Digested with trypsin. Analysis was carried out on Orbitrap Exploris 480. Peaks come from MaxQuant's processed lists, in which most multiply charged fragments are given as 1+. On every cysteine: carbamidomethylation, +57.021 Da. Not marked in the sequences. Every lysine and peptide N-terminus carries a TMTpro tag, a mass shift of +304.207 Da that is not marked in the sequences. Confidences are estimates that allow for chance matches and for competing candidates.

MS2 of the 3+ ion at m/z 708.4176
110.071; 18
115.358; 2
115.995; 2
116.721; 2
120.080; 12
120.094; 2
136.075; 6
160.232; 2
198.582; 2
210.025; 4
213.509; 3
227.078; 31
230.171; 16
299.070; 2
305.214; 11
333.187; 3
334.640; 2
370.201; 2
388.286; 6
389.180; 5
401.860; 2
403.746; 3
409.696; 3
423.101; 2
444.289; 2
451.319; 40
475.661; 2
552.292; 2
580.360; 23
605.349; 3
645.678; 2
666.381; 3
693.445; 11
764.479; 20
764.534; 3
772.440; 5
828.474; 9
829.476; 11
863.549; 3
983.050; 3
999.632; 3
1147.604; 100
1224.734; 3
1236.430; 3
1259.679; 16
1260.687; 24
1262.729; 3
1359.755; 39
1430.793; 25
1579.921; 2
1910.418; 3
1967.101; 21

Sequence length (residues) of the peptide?
The peptide has 13 residues.

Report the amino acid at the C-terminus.
Lysine (K).

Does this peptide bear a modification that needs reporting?
Nope.

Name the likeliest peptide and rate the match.
RPFTPEDLVAIEK, probability 99%

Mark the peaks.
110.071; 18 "unknown"
115.358; 2 "unknown"
115.995; 2 "unknown"
116.721; 2 "unknown"
120.080; 12 "imm. F"
120.094; 2 "unknown"
136.075; 6 "unknown"
160.232; 2 "unknown"
198.582; 2 "unknown"
210.025; 4 "unknown"
213.509; 3 "unknown"
227.078; 31 "unknown"
230.171; 16 "unknown"
299.070; 2 "unknown"
305.214; 11 "tag ion"
333.187; 3 "unknown"
334.640; 2 "unknown"
370.201; 2 "unknown"
388.286; 6 "unknown"
389.180; 5 "unknown"
401.860; 2 "unknown"
403.746; 3 "b4(2+)"
409.696; 3 "unknown"
423.101; 2 "unknown"
444.289; 2 "unknown"
451.319; 40 "y1"
475.661; 2 "unknown"
552.292; 2 "unknown"
580.360; 23 "y2"
605.349; 3 "unknown"
645.678; 2 "unknown"
666.381; 3 "unknown"
693.445; 11 "y3"
764.479; 20 "y4"
764.534; 3 "unknown"
772.440; 5 "b11(2+)"
828.474; 9 "unknown"
829.476; 11 "unknown"
863.549; 3 "y5"
983.050; 3 "unknown"
999.632; 3 "unknown"
1147.604; 100 "b7"
1224.734; 3 "unknown"
1236.430; 3 "unknown"
1259.679; 16 "unknown"
1260.687; 24 "b8"
1262.729; 3 "unknown"
1359.755; 39 "b9"
1430.793; 25 "b10"
1579.921; 2 "unknown"
1910.418; 3 "unknown"
1967.101; 21 "unknown"

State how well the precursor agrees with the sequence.
We calculate m/z 708.4167, so the error is +1.2 ppm.

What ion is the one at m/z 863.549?
The m/z 863.549 peak is y5, meaning the last 5 residues (VAIEK), charge 1+.